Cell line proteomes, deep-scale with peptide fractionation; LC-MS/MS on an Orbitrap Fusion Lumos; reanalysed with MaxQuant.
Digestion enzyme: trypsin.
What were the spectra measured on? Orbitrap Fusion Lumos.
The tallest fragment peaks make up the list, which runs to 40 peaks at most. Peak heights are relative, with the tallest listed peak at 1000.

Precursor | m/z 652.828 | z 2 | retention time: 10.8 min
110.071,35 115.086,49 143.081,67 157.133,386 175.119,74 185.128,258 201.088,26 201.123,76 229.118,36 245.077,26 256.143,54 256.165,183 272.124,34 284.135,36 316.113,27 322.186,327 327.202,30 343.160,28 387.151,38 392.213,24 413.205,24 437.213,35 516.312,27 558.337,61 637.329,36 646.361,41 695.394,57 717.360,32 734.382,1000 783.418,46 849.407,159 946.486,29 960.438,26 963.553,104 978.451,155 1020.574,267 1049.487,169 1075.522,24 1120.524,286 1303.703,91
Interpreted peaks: y1 = 175.119; y2 = 322.186; y3 = 437.213; y5 = 637.329; y6 = 734.382; y7 = 849.407; y8 = 978.451; y9 = 1049.487; y10 = 1120.524; b2 = 185.128; b3 = 256.165; b4 = 327.202; y6-NH3 = 717.360; y8-H2O = 960.438; a2 = 157.133; internal AA-CO = 115.086; internal AA = 143.081; internal AE = 201.088; internal SL = 201.123; internal LD = 229.118; internal ED = 245.077; internal AAE = 272.124; internal AED = 316.113; internal AAED = 387.151; internal DPSL = 413.205
Best match: AIAAEDPSLDFR, 99%
Formula: C57H89N15O20
Monoisotopic mass: 1303.6408 Da
Precursor neutral mass: 1303.641 Da
Residues whose order the peaks leave open: A1-I2, S8-L9